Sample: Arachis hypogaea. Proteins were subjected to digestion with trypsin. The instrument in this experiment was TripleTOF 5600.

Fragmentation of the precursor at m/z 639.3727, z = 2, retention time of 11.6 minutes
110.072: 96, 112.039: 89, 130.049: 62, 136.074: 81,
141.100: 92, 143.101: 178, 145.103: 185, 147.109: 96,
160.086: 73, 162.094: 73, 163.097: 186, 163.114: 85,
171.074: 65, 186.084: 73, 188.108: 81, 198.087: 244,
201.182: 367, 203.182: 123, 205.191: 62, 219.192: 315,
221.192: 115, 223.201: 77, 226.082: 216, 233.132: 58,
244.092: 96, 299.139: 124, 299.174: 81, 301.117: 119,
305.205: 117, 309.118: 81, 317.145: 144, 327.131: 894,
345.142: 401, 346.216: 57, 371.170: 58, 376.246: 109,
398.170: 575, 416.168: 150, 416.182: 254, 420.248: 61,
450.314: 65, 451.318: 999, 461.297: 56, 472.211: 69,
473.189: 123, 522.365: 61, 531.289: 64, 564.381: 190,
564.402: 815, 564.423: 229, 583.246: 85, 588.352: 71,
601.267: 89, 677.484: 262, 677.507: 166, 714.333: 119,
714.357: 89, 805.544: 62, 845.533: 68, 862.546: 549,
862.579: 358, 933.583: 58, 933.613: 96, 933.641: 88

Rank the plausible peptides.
{"[+42.0106]-SNTAGQIIK[+304.2054]": 0.99}

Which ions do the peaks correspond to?
- b1, 130.049
- b2-H2O, 226.082
- b2, 244.092
- a3, 317.145
- b3-H2O, 327.131
- b3, 345.142
- b4-H2O, 398.170
- b4, 416.182
- y1, 451.318
- y2, 564.402
- b6-H2O, 583.246
- b6, 601.267
- y3, 677.484
- b7, 714.333
- y4, 805.544
- y5-NH3, 845.533
- y5, 862.579
- y6, 933.613

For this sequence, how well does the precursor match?
Taking 639.3720 as the calculated m/z, the error equals +1.2 ppm.